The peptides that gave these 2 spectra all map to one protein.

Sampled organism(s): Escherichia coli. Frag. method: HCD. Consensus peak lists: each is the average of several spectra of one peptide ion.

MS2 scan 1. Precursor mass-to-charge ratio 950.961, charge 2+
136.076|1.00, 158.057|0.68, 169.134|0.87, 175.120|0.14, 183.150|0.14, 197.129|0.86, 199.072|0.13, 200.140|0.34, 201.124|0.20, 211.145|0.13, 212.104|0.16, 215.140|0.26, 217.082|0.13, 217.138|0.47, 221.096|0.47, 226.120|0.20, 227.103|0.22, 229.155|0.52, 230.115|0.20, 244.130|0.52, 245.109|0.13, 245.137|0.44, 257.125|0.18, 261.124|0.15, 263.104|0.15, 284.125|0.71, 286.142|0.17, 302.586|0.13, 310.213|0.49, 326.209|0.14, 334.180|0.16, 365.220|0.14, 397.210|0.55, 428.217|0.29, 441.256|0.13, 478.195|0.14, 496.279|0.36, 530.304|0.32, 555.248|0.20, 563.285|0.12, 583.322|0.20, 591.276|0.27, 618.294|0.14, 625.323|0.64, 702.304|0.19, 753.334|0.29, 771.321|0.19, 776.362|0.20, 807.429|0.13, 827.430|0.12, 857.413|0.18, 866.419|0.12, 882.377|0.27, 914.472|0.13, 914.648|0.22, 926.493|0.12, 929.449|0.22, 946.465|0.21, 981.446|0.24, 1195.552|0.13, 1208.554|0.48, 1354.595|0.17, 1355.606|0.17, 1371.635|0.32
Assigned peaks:
m/z 221.10: y2
m/z 334.18: y3
m/z 530.30: y5
m/z 478.20: b4
m/z 591.28: b5
m/z 776.36: b7
m/z 946.47: b9
m/z 1208.55: b11
m/z 1371.64: b12
m/z 929.45: b9-NH3
m/z 1354.60: b12-NH3
m/z 563.29: a5
m/z 310.21: int. PVL
m/z 428.22: int. AENI
m/z 441.26: int. PVLM
m/z 136.08: imm(Y)
m/z 1355.61: b12-NH3 isotope
Best hit: YAENINAGLFDYPVLMA
ID confidence: very high, 99%
Other candidates: none

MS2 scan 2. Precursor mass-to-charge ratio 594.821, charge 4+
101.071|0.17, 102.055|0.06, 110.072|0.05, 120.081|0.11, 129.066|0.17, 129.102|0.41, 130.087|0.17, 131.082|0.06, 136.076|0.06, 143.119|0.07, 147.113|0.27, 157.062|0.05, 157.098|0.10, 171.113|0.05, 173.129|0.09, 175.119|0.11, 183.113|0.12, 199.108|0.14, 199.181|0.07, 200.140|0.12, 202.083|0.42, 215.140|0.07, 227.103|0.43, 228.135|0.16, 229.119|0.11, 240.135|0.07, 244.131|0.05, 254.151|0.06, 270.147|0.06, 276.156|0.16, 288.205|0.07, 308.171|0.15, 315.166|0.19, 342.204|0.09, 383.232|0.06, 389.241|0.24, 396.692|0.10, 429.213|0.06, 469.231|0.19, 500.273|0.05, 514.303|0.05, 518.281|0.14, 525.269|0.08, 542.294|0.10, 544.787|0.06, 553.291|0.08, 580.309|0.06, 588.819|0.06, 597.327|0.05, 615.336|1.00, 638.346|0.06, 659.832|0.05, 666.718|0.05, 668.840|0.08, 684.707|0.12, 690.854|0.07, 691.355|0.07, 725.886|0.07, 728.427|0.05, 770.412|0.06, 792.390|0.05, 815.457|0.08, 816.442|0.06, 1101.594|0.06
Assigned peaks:
m/z 147.11: y1
m/z 276.16: y2
m/z 389.24: y3
m/z 518.28: y4
m/z 615.34: y5
m/z 308.17: y5²⁺
m/z 728.43: y6
m/z 815.46: y7
m/z 1101.59: y10
m/z 129.07: b2
m/z 228.14: b3
m/z 315.17: b4
m/z 429.21: b5
m/z 542.29: b6
m/z 792.39: b8
m/z 129.10: y1-H2O
m/z 130.09: y1-NH3
m/z 500.27: y4-H2O
m/z 597.33: y5-H2O
m/z 525.27: b6-NH3
m/z 638.35: b7-NH3
m/z 101.07: a2
m/z 200.14: a3
m/z 514.30: a6
m/z 143.12: int. AV-CO
m/z 157.10: int. GV
m/z 171.11: int. AV
m/z 199.11: int. PE-CO
m/z 202.08: int. SN
m/z 227.10: int. PE
m/z 244.13: int. GVS
m/z 469.23: int. PELE
m/z 102.06: imm(E)
Best hit: AGVSNLLDILSAVTGQSIPELEK with a sodium ion in place of a proton (+21.982 Da) (unlocalised)
ID confidence: very high, 99%
Other candidates: none

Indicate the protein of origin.
Tryptophan--tRNA ligase (trpS, P00954).

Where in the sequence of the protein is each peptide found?
YAENINAGLFDYPVLMA (117-133), AGVSNLLDILSAVTGQSIPELEK (241-263).

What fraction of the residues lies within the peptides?
12% coverage, from 40 of 334 residues.